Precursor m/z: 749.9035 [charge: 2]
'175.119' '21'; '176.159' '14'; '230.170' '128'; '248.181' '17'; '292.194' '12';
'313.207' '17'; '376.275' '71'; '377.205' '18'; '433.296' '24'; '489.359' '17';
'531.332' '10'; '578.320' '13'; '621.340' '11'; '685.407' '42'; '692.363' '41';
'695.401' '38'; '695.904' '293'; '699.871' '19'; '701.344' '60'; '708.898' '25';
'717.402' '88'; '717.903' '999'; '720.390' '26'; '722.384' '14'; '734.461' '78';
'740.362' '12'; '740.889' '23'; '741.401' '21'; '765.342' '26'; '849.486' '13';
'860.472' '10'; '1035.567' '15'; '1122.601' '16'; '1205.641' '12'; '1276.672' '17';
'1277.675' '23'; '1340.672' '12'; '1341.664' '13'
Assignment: (tmt)-M(ox)SWDGSTLK(tmt) (90%)
Formula: C60[13C]8H109N13[15N]2O20S
Calculated monoisotopic mass: 1497.7903 Da
Precursor mass error: +1.4 ppm
Matched intensity: 63%
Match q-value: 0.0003
Observed mass: 1497.792 Da
Order taken from the database: G5-T7
Labelled peaks:
* 717.903 = precursor-64^2
* 230.170 = intact tag
* 734.461 = y5
* 376.275 = y1
* 701.344 = b4-64
* 765.342 = b4
* 740.889 = precursor-18^2
* 377.205 = b1
* 489.359 = y2
* 1122.601 = y8
* 1035.567 = y7
* 849.486 = y6

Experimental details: Sample organism: Oceanidesulfovibrio marinus. The peptides result from digestion with trypsin. The peptide ions were fragmented by HCD; the mass spectrometer was Q Exactive Plus.